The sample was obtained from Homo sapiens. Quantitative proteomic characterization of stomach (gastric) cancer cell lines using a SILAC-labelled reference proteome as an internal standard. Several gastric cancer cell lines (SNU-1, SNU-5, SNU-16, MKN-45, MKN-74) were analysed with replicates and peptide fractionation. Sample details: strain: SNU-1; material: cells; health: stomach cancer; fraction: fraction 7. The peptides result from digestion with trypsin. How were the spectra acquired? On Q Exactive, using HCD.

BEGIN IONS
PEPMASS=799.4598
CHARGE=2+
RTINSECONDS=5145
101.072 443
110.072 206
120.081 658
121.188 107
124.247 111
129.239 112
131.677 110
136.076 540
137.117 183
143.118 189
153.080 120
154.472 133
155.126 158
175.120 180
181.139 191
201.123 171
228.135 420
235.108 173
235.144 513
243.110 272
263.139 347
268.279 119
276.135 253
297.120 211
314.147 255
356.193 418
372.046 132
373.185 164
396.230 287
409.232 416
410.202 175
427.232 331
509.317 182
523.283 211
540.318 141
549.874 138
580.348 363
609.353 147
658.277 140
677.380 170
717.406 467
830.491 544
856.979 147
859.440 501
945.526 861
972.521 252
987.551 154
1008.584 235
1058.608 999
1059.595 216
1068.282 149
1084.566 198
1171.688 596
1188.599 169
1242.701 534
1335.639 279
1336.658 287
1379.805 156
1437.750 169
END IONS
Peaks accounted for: 181.14: y1, 396.23: y4, 509.32: y5, 580.35: y6, 717.41: y7, 830.49: y8, 945.53: y9, 1058.61: y10, 1171.69: y11, 1242.70: y12, 228.14: b2, 356.19: b3, 427.23: b4, 540.32: b5, 677.38: y13-NH3^2, 410.20: b4-NH3, 523.28: b5-NH3, 243.11: internal-NQ, 314.15: internal-NQA, 101.07: immonium Q, 110.07: immonium H
Suggested sequence: LNQALLDLHALGSAR(+6)
Chance of being right: 0.99
Runners-up: none in contention
Mods: a heavy SILAC label on R15 | Elemental formula: C63[13C]6H118N22O21 | Monoisotopic mass: 1596.9043 Da | Error: +0.5 ppm | Bond coverage: 11 of 14 | Protein match: Ferritin light chain (FTL, P02792) | Position in protein: 107-121 | Species: Homo sapiens